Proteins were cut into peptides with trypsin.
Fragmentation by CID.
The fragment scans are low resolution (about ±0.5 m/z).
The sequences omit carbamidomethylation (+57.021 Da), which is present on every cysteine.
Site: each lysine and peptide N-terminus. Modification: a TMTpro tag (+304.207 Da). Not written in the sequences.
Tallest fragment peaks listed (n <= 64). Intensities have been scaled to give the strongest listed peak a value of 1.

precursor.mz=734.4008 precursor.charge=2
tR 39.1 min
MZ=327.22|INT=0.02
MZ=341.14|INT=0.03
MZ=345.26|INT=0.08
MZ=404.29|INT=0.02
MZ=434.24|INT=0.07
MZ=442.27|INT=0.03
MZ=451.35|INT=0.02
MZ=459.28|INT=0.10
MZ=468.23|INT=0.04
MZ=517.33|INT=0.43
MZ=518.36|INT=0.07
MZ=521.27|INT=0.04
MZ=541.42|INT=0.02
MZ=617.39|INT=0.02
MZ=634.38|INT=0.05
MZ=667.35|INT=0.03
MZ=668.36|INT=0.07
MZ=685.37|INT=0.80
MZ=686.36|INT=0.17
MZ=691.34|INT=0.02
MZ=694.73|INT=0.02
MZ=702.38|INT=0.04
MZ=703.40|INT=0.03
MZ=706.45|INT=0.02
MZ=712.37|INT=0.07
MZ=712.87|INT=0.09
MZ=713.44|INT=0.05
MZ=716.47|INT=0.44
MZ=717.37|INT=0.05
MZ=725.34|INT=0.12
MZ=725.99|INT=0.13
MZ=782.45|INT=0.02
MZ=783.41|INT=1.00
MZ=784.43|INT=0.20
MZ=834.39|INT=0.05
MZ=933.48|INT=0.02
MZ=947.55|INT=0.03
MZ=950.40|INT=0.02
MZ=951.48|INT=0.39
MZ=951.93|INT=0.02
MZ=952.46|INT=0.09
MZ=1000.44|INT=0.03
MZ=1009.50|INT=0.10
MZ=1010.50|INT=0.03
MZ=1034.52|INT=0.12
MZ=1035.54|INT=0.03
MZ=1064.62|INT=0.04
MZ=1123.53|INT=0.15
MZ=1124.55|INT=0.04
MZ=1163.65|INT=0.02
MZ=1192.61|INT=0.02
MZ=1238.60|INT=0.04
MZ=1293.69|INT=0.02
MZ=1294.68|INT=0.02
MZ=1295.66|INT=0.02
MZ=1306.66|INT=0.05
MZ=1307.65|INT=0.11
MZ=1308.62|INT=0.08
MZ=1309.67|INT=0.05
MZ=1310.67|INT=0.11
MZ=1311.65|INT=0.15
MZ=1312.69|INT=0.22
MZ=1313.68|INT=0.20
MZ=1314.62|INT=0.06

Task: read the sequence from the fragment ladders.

Taking the precursor at m/z 734.4008 with its charge of 2+, we get a neutral mass of 1466.787 Da.

From the C-terminus, the y series, with water plus one proton (19.018) as its origin:
y ion 404.29: +385.27 = an unread stretch
y ion 517.33: +113.04 = L/I
y ion 834.39: +317.06 = maybe M + W; order not shown
y ion 947.55: +113.16 = L/I
y ion 1034.52: +86.97 = S
From: last y ion; to: whole peptide (MH+); difference: 433.27 = E with the terminal +304.21

b ladder (N-terminus first), start = proton (1.007):
b1 434.24: +433.23 = E with the terminal +304.21
b2 521.27: +87.03 = S
b3 634.38: +113.11 = L/I
b ion 951.48: +317.10 = maybe M + W; order not shown
b ion 1064.62: +113.14 = L/I
b ion 1192.61: +127.99 = Q
b ion 1293.69: +101.08 = T
From the last b ion to the whole peptide (MH+, less water): 156.09 = R

That gives ESL[gap 317.10]LQTR; these steps do not settle the rest. I and L are not distinguished.

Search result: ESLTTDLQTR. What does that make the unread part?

TTD weighs 317.122, for the gap of 317.10.
Whole peptide: calculated 1466.790 Da, measured 1466.787.

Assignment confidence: confident, 99%
Matched peaks: 404.29 is y3, 434.24 is b1, 517.33 is y4, 518.36 is y4 isotope, 521.27 is b2, 634.38 is b3, 725.34 is p-H2O(2+), 834.39 is y7, 933.48 is b6-H2O, 947.55 is y8, 951.48 is b6, 1034.52 is y9, 1035.54 is y9 isotope, 1064.62 is b7, 1192.61 is b8, 1293.69 is b9